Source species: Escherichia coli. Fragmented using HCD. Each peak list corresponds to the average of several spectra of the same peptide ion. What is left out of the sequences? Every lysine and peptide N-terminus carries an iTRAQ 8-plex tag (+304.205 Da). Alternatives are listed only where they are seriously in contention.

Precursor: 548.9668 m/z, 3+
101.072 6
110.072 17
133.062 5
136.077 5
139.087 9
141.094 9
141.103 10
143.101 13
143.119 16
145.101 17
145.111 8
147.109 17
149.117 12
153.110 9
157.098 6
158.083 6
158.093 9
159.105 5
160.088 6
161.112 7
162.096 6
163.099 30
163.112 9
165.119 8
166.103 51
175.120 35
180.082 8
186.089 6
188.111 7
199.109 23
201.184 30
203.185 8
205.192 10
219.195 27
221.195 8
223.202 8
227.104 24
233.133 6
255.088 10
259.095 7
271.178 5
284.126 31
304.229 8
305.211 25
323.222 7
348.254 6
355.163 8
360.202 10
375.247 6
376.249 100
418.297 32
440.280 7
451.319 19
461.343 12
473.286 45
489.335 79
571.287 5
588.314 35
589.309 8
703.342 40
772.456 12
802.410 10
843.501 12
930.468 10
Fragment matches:
- y1 +R, 175.120
- y4 +GQL, 473.286
- y5 +N(+0.98), 588.314
- y6 +D, 703.342
- y7 +V, 802.410
- y9 +GA, 930.468
- b1 +A, 376.249
- b2 +I, 489.335
- b5 +PEG, 772.456
- b6 +A, 843.501
- y1-NH3, 158.093
- y2-NH3, 271.178
- y5-NH3, 571.287
- a1, 348.254
- a2, 461.343
- int(PEG), 284.126
- int(PEGA), 355.163
- Imm-Q, 101.072
- tag ion, 305.211
- y5 isotope, 589.309
Sequence: AIPEGAVDN(+0.98)GQLR 0.99
PTMs: deamidation on N9
Chemical formula: C63[13C]7H117N20[15N]O24
Matched intensity: 47%
Protein: Ketol-acid reductoisomerase (NADP(+)) (ilvC, P05793)
Protein positions: 447-459
Order taken from the database: P3-E4, G10-L12